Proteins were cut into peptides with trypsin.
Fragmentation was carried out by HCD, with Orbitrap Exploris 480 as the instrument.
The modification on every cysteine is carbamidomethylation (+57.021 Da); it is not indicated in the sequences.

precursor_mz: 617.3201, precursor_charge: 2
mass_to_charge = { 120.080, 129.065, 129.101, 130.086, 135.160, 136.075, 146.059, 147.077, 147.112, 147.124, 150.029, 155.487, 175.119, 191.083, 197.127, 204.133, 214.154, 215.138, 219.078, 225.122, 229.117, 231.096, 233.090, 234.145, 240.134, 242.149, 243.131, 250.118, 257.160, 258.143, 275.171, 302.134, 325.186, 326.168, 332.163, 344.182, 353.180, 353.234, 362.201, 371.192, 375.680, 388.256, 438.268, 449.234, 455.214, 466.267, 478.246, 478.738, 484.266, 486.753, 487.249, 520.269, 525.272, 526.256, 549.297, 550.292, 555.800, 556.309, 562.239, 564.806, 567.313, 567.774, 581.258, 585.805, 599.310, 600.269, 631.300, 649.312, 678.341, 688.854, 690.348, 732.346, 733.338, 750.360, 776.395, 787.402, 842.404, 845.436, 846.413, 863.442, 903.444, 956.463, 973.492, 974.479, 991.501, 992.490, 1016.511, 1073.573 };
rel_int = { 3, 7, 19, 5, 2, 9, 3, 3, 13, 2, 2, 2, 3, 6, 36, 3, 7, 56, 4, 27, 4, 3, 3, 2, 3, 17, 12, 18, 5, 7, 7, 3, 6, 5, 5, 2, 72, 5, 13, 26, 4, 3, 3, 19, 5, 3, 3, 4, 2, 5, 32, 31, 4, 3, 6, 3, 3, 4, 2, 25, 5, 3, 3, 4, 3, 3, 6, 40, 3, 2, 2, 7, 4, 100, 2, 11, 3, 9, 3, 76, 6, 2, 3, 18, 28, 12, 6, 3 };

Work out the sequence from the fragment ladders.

Precursor record: m/z 617.3201 | charge 2+ | neutral mass 1232.626 Da.

y series, read from the C-terminus, starting from water plus a proton (19.018):
y1 147.112: +128.094 = K
y2 275.171: +128.059 = Q
y3 362.201: +87.030 = S
y4 449.234: +87.033 = S
y5 520.269: +71.035 = A
y6 649.312: +129.043 = E
y7 750.360: +101.048 = T
y8 863.442: +113.082 = L/I
y9 991.501: +128.059 = Q
Final y -> MH+: 242.13 = a gap that could be E + L/I, or K + N

b series, read from the N-terminus, starting from a proton (1.007):
b2 243.131: +242.124 = a gap that could be E + L/I, or K + N
b3 371.192: +128.061 = Q

Sequence with mass gaps: [242.124 Da]QLTEASSQK. L = Leu or Ile.

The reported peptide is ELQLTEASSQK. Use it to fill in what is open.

EL accounts for the 242.124 gap (calc. 242.127).
The whole peptide comes to 1232.625 Da, against 1232.626 measured.

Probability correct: 99%
Annotation:
750.360	y7
863.442	y8
353.180	b3-H2O
215.138	a2
649.312	y6
487.249	y9-H2O 2+
520.269	y5
991.501	y9
225.122	b2-H2O
371.192	b3
449.234	y4
129.101	y1-H2O
974.479	y9-NH3
242.149	int. LQ
147.112	y1
362.201	y3
243.131	b2
845.436	y8-H2O
258.143	y2-NH3
732.346	y7-H2O
275.171	y2
214.154	int. LQ-CO
631.300	y6-H2O
130.086	y1-NH3
567.313	b5-H2O
326.168	int. LTE-H2O
257.160	y2-H2O
733.338	y7-NH3
375.680	y7 2+
466.267	b4-H2O
231.096	int. TE
973.492	y9-H2O
302.134	int. TEA
846.413	y8-NH3
344.182	int. LTE